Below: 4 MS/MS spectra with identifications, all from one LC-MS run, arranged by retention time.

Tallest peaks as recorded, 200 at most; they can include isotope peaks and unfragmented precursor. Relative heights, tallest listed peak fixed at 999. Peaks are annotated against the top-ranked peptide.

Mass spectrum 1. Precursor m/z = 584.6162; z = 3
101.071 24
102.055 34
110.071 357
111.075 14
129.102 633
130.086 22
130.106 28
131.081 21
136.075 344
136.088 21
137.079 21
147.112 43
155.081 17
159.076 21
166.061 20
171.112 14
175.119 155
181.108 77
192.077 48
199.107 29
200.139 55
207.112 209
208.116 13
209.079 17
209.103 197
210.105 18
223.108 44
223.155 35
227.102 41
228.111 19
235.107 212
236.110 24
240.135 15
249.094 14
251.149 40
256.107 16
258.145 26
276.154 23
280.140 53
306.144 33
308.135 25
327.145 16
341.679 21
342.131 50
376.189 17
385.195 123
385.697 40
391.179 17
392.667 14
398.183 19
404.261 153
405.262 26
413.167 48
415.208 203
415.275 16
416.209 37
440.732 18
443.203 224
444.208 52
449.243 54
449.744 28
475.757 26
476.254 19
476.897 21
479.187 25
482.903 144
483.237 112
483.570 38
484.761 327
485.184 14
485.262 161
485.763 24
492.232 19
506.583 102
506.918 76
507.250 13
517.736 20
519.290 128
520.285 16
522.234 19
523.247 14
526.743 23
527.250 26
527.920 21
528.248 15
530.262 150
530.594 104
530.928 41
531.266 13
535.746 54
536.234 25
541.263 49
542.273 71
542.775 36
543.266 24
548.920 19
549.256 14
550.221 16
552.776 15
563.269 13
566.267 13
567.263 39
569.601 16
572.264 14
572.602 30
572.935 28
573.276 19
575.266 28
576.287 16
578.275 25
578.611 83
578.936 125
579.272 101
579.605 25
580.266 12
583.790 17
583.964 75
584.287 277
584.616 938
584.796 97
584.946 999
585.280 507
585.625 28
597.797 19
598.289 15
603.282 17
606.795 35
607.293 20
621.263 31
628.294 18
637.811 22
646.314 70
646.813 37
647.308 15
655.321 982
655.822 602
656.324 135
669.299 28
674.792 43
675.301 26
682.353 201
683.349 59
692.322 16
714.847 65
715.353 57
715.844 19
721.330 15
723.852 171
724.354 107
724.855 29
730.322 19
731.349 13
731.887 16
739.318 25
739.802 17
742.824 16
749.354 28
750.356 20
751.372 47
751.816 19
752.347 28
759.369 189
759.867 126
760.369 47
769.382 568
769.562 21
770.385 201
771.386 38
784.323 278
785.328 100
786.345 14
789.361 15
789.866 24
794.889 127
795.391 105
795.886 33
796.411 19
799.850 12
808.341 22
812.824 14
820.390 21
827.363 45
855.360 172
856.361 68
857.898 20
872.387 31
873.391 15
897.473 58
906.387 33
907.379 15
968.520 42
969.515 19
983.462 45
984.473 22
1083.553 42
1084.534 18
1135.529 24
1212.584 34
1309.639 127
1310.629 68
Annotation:
102.06  imm(E)
110.07  imm(H)
111.08  imm(H) iso1
136.08  imm(Y)
137.08  imm(Y) iso1
175.12  y1
181.11  internal-AH-CO
199.11  internal-PE-CO
200.14  internal-AK
207.11  a2
208.12  a2 iso1
209.10  internal-AH
210.11  internal-AH iso1
227.10  internal-PE
235.11  b2
236.11  b2 iso1
280.14  internal-AAH
306.14  b3
341.68  y5²⁺
342.13  internal-PED
376.19  y6-H2O²⁺
385.20  y6²⁺
385.70  y6²⁺ iso1
392.67  b7²⁺
404.26  y3
405.26  y3 iso1
413.17  internal-PEDA
415.21  a4
416.21  a4 iso1
440.73  y7-NH3²⁺
443.20  b4
444.21  internal-EDAK
449.24  y7²⁺
449.74  y7²⁺ iso1
475.76  y8-H2O²⁺
479.19  internal-HPED
482.90  y12³⁺
483.24  y12³⁺ iso1
483.57  y12³⁺ iso2
484.76  y8²⁺
485.26  y8²⁺ iso1
485.76  y8²⁺ iso2
492.23  b9²⁺
506.58  y13³⁺
506.92  y13³⁺ iso1
507.25  y13³⁺ iso2
519.29  y4
526.74  b10-H2O²⁺
530.26  y14³⁺
530.59  y14³⁺ iso1
530.93  y14³⁺ iso2
531.27  y14³⁺ iso3
535.75  b10²⁺
541.26  internal-PEDAK
542.27  y9²⁺
542.78  y9²⁺ iso1
578.61  p-H2O³⁺
578.94  p-NH3³⁺
579.27  p-NH3³⁺ iso1
579.61  p-NH3³⁺ iso2
584.62  p³⁺
584.95  p³⁺ iso1
585.28  p³⁺ iso2
597.80  y10-H2O²⁺
598.29  y10-NH3²⁺
606.80  y10²⁺
607.29  y10²⁺ iso1
628.29  internal-PEDAKS
646.31  y11-H2O²⁺
646.81  y11-H2O²⁺ iso1
647.31  y11-H2O²⁺ iso2
655.32  y11²⁺
655.82  y11²⁺ iso1
656.32  y11²⁺ iso2
669.30  b6
674.79  b12²⁺
682.35  y5
714.85  y12-H2O²⁺
715.35  y12-H2O²⁺ iso1
723.85  y12²⁺
724.35  y12²⁺ iso1
724.86  y12²⁺ iso2
751.37  y6-H2O
752.35  y6-NH3
759.37  y13²⁺
759.87  y13²⁺ iso1
760.37  y13²⁺ iso2
769.38  y6
770.39  y6 iso1
771.39  y6 iso2
784.32  b7
785.33  b7 iso1
789.36  b14²⁺
789.87  b14²⁺ iso1
794.89  y14²⁺
795.39  y14²⁺ iso1
795.89  y14²⁺ iso2
827.36  a8
855.36  b8
856.36  b8 iso1
897.47  y7
968.52  y8
969.52  y8 iso1
983.46  b9
984.47  b9 iso1
1083.55  y9
1212.58  y10
1309.64  y11
Proposed peptide: YAAHPEDAKSYDTKR
How sure: 0.99
Next best: nothing close
Modifications: none
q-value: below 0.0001

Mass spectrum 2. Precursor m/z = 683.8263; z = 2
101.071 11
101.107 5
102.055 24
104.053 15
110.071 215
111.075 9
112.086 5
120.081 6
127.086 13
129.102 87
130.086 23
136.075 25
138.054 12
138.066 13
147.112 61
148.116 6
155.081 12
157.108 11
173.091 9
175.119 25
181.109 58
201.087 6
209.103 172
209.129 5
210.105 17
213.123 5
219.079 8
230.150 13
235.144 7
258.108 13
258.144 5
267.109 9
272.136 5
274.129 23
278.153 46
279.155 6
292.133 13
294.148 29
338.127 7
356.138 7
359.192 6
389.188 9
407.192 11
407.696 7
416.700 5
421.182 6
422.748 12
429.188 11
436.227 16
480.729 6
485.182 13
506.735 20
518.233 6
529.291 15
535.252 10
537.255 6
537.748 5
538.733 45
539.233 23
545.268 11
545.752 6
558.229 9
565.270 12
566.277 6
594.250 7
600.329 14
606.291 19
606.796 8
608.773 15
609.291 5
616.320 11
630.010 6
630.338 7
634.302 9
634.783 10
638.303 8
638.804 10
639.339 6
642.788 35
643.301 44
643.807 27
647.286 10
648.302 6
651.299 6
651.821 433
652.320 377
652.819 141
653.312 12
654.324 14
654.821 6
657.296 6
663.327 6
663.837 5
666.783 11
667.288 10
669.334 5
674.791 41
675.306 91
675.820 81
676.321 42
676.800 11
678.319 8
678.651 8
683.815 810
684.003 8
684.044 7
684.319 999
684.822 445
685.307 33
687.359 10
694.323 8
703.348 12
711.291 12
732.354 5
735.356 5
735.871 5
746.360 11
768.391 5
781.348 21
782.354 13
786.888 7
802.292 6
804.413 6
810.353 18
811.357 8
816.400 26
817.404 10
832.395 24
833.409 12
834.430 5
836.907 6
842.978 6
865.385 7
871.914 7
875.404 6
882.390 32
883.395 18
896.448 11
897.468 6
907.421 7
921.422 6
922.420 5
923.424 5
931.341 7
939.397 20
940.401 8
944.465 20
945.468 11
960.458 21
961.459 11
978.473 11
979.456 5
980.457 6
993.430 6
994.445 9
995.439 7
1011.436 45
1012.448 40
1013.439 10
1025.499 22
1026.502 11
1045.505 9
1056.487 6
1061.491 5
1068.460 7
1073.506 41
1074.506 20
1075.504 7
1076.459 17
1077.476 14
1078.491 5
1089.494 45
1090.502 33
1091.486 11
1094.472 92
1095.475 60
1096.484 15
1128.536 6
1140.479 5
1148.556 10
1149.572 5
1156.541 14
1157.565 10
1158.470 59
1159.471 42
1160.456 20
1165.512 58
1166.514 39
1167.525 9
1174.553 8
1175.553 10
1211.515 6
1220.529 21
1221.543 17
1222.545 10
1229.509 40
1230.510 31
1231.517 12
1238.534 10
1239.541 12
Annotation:
101.07  imm(Q)
101.11  imm(K)
102.06  imm(E)
104.05  imm(M)
112.09  imm(R-NH3)
129.10  y1-H2O
130.09  y1-NH3
147.11  y1
148.12  y1 iso1
278.15  y2
279.16  y2 iso1
389.19  y3-H2O
407.19  y3
416.70  b8²⁺
429.19  b4-NH3
480.73  b9²⁺
518.23  y4-NH3
535.25  y4
616.32  b6
651.82  p-CH4SO²⁺
652.32  p-CH4SO²⁺ iso1
652.82  p-CH4SO²⁺ iso2
675.31  p-NH3²⁺
703.35  b7
768.39  b8-CH4SO
832.40  b8
896.45  b9-CH4SO
921.42  y8
922.42  y8 iso1
923.42  y8 iso2
960.46  b9
961.46  b9 iso1
1025.50  b10-CH4SO
1026.50  b10-CH4SO iso1
1075.50  y10-CH4SO
1089.49  b10
1090.50  b10 iso1
1156.54  b11-CH4SO
1220.53  b11
Proposed peptide: RAM(ox)AVASEQEMK
How sure: 0.90
Next best: nothing close
Modifications: oxidation on M3
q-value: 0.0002
Apparently also in the isolation window: HAM(ox)ETSEEFNR (2+, m/z 683.79): y1 175.12, b2 209.10, b3 356.14, y3 436.23, b4 485.18, y4 565.27, y6 781.35, y7 882.39, b8 931.34, y8 1011.44, y9 1158.47, y10 1229.51

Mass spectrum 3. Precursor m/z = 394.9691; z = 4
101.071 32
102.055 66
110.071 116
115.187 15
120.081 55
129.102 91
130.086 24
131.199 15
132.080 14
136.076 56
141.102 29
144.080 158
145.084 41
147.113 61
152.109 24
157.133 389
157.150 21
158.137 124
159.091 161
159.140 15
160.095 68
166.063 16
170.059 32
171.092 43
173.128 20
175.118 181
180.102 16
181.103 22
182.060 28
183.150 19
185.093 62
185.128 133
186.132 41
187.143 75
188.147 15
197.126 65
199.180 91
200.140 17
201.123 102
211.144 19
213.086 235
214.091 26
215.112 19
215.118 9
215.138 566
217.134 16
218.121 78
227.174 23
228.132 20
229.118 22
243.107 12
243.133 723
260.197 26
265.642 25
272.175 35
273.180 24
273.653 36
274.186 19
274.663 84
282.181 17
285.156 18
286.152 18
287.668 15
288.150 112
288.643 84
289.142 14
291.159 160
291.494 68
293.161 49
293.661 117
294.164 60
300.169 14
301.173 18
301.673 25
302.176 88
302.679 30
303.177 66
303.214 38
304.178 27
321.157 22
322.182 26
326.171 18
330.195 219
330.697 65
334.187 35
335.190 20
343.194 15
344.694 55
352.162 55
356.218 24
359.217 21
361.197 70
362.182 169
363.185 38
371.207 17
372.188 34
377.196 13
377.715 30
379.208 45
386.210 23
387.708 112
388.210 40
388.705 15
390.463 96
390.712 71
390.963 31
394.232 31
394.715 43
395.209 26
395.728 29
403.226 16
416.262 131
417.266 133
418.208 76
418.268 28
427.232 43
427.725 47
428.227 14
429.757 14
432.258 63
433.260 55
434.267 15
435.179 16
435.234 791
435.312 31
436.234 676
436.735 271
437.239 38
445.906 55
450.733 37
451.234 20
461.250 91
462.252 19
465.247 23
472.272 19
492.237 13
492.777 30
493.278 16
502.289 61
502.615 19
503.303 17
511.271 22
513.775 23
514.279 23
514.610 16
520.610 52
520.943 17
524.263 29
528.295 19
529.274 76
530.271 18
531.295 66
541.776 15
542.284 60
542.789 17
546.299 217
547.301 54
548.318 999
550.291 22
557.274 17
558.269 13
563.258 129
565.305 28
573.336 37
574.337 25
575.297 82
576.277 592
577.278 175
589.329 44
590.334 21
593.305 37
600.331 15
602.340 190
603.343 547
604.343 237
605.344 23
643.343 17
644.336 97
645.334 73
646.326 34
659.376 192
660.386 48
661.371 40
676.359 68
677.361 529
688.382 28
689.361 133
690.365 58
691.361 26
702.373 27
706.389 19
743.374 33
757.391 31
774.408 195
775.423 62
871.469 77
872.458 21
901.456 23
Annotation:
101.07  a1
102.06  imm(E)
110.07  imm(H)
129.10  y1-H2O
130.09  y1-NH3
147.11  y1
152.11  y2²⁺
181.10  b3-H2O²⁺
273.65  y4²⁺
288.15  b5-H2O²⁺
288.64  b5-NH3²⁺
289.14  b5-NH3²⁺ iso1
291.16  y7³⁺
291.49  y7³⁺ iso1
303.21  y2
326.17  internal-DLP
330.20  y5²⁺
330.70  y5²⁺ iso1
344.69  b6-H2O²⁺
352.16  internal-HVD
361.20  b3-H2O
362.18  b3-NH3
363.19  b3-NH3 iso1
379.21  b3
387.71  y6²⁺
388.21  y6²⁺ iso1
390.46  p-H2O⁴⁺
390.71  p-NH3⁴⁺
390.96  p-NH3⁴⁺ iso1
427.23  y7-H2O²⁺
427.73  y7-NH3²⁺
428.23  y7-NH3²⁺ iso1
432.26  y3
445.91  y11³⁺
450.73  b8-H2O²⁺
451.23  b8-H2O²⁺ iso1
461.25  b4-NH3
462.25  b4-NH3 iso1
465.25  internal-IHVD
492.78  y8²⁺
493.28  y8²⁺ iso1
529.27  y4-NH3
541.78  y9-NH3²⁺
546.30  y4
547.30  y4 iso1
550.29  y9²⁺
565.31  a5
575.30  b5-H2O
576.28  b5-NH3
577.28  b5-NH3 iso1
593.31  b5
659.38  y5
660.39  y5 iso1
688.38  b6-H2O
689.36  b6-NH3
690.37  b6-NH3 iso1
706.39  b6
757.39  y6-NH3
774.41  y6
871.47  y7
Proposed peptide: QIHVDLPDLNERK
How sure: 0.90
Next best: nothing close
Modifications: none
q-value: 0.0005

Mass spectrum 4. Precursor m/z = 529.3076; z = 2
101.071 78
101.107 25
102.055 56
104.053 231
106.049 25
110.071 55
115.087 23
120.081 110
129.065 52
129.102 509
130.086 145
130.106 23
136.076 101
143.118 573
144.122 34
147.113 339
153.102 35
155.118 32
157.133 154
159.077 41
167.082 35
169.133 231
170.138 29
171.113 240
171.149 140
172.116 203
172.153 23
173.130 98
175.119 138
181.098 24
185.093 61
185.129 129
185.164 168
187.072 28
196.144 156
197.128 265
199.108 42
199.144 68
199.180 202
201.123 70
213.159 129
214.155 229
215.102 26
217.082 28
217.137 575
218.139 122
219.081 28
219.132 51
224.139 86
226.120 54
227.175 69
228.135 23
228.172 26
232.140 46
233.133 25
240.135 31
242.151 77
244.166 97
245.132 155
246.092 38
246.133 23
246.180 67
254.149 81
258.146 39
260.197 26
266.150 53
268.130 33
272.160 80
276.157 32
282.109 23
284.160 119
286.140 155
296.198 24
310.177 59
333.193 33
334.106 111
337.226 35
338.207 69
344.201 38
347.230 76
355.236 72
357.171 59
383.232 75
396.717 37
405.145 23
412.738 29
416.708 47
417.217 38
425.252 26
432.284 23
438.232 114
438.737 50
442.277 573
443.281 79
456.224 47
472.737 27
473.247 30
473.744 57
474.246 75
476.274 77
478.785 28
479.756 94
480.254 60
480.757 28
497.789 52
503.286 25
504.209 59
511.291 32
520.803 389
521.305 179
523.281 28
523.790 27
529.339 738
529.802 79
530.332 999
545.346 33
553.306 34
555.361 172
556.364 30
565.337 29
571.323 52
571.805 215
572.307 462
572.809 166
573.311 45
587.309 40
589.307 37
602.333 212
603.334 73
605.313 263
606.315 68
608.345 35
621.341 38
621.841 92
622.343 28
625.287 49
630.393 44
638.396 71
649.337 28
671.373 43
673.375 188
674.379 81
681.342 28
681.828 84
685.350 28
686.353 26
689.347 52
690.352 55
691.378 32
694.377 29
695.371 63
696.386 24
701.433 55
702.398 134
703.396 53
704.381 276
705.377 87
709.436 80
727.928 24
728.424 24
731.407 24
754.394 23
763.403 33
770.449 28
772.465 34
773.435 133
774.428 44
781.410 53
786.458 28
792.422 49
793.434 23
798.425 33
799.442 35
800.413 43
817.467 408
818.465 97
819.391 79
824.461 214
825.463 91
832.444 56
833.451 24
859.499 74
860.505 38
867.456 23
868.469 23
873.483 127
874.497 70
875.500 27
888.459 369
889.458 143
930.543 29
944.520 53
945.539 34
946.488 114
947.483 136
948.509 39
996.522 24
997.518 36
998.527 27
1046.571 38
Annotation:
101.11  imm(K)
104.05  imm(M)
129.10  y1-H2O
130.09  y1-NH3
130.11  y1-H2O iso1
147.11  y1
157.13  a2
185.13  b2
228.17  y2-H2O
244.17  a3
246.18  y2
254.15  b3-H2O
272.16  b3
602.33  y6
603.33  y6 iso1
673.38  y7
674.38  y7 iso1
786.46  y8
873.48  y9
944.52  y10
Proposed peptide: LASIAPGAMVK
How sure: 0.99
Next best: nothing close
Modifications: none
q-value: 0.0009
Apparently also in the isolation window: AVDAM(ox)IPIGR (2+, m/z 529.78): b2 171.11, y1 175.12, y2 232.14, b3 286.14, y4 442.28, b5 504.21, y5 555.36, y6 702.40, y7 773.44, y8 888.46

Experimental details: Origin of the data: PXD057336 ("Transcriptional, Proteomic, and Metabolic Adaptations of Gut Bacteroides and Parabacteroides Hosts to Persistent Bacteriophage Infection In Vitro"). The protease used was trypsin. Instrument used: Orbitrap Exploris 480. Fragmentation used: HCD.